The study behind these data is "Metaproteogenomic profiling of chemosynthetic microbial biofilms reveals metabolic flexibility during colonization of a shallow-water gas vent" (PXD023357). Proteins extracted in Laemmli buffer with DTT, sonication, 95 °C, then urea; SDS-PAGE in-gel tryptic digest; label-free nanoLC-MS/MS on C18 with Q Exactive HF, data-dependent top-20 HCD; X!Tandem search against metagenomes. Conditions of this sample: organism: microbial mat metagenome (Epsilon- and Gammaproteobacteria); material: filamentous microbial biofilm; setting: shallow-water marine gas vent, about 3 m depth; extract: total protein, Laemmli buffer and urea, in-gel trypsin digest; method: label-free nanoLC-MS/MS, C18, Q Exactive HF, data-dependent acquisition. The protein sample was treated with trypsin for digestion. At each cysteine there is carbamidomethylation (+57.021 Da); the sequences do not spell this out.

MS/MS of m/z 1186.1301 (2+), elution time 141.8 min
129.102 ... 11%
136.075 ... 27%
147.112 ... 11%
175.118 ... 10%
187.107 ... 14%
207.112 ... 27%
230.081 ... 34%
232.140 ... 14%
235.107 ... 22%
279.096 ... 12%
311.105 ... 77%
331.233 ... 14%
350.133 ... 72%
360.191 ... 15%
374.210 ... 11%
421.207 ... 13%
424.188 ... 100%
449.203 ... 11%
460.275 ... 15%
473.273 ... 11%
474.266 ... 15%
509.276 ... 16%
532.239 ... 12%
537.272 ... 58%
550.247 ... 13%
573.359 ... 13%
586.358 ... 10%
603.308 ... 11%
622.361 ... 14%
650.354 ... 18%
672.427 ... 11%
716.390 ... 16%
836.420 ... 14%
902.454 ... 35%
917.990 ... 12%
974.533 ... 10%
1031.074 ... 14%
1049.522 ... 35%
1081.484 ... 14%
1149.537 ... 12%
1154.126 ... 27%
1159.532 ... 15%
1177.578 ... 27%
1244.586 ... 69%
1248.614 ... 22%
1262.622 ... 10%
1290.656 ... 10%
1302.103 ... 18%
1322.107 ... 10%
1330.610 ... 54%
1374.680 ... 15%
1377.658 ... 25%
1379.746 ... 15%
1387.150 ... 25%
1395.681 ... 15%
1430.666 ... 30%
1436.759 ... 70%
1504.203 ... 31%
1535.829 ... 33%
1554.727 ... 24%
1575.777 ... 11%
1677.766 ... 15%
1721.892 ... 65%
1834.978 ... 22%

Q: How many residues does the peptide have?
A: A total of 21 residues.

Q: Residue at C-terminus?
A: K (lysine).

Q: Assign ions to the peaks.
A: y1 (147.112); y3 (331.233); y4 (460.275); y5 (573.359); y6 (672.427); y12 (1379.746); y13 (1436.759); y14 (1535.829); y16 (1721.892); y17 (1834.978); y17^2 (917.990); y18^2 (974.533); y19^2 (1031.074); b2 (311.105); b3 (424.188); b4 (537.272); b5 (650.354); b7 (836.420); b10 (1049.522); y1-H2O (129.102); b3-CH4SO (360.191); b4-CH4SO (473.273); b5-CH4SO (586.358); a4 (509.276); a5 (622.361); precursor-CH4SO^2 (1154.126); int M(ox)IL (374.210); int EYK (421.207); int EEYK (550.247); imm. Y (136.075)

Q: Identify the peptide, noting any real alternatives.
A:
- YM(ox)ILLGEVGGTEEYKVIEAIK [0.99]